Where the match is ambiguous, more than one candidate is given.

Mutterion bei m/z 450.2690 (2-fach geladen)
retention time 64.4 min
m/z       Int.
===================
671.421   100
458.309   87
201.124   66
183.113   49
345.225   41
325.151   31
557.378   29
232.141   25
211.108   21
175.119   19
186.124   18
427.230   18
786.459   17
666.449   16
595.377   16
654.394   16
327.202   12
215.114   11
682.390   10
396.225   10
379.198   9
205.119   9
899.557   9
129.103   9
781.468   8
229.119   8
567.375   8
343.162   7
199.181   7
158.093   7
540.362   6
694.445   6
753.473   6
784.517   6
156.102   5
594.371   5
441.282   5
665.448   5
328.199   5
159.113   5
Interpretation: EVNVLIGR
Probability: 0.99
Next best: n/a
PTMs: none
Molecular formula: C39H70N12O12
Monoisotopic mass: 898.5236 Da
Intensity explained: 66%
Backbone bonds with an ion: 6 of 7
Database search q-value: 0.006
Protein match: S-adenosylmethionine-dependent nucleotide dehydratase RSAD2 (RSAD2, Q8WXG1)
Residues: 186-193
Taxon: Homo sapiens
Ion assignments: y(1) at 175.12, y(2) at 232.14, y(3) at 345.23, y(4) at 458.31, y(5) at 557.38, y(6) at 671.42, b(2) at 229.12, b(3) at 343.16, y(1)-NH3 at 158.09, y(2)-NH3 at 215.11, y(3)-NH3 at 328.20, y(4)-NH3 at 441.28, y(6)-NH3 at 654.39, b(2)-H2O at 211.11, b(3)-H2O at 325.15, a(2) at 201.12, internal-NVL at 327.20

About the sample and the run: The sample was sourced from Homo sapiens. The sample: material: lung tumor tissue; clinical group: non-small cell lung carcinoma; extract: MHC class I immunoprecipitation (W6/32), eluted peptides. No enzymatic digestion preceded the measurement of these peptides. Recorded on orbitrap.